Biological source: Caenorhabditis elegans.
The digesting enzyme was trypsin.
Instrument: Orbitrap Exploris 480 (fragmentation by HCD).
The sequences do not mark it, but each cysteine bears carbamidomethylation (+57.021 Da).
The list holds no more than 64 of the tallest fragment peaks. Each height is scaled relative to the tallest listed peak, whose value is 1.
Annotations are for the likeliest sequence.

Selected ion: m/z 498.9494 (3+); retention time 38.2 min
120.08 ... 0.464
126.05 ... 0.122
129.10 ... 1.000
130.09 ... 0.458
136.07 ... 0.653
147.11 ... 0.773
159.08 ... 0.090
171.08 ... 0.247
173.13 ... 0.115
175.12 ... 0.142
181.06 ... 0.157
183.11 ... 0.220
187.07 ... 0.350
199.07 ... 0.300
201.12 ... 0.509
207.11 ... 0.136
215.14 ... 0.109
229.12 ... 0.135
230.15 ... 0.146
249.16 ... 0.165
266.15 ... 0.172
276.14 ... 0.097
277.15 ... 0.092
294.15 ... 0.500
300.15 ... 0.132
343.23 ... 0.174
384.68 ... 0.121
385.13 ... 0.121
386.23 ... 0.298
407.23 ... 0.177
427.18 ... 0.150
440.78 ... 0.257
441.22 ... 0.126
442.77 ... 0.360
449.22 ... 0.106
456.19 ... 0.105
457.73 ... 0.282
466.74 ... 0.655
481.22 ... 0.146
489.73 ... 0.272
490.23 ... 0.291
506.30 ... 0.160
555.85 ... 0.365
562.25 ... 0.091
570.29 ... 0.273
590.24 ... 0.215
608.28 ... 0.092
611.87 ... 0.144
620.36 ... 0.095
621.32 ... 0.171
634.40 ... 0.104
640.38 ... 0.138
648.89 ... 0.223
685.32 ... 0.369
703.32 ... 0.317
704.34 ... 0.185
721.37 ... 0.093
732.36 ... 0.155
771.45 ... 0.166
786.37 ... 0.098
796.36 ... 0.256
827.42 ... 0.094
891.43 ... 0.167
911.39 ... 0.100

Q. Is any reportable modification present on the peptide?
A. Yes. Modification entry: cyclisation to pyroglutamate on the N-terminus.

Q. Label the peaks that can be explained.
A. 147.11: y1 +K, 343.23: y3 +PV, 771.45: y6 +HYK, 386.23: y6++, 442.77: y7++ +L, 555.85: y9++ +LL, 620.36: y10++ +E, 648.89: y11++ +G, 199.07: b2 +[Gln->pyro-Glu]-QS, 385.13: b4 +GE, 129.10: y1-H2O, 130.09: y1-NH3, 611.87: y10-NH3++, 181.06: b2-H2O, 171.08: a2, 300.15: int. GEL, 136.07: imm(Y)

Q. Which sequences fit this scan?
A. [Gln->pyro-Glu]-QSGELLLHYKPVK [0.98]

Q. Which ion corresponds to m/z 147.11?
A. The peak at m/z 147.11 is y1: the last residue (K), charge 1+.

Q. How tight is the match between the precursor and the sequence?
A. The m/z should be 498.9487 in theory, so the error is +1.4 ppm.

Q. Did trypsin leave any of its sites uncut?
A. No.

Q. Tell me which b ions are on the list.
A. b2 and b4.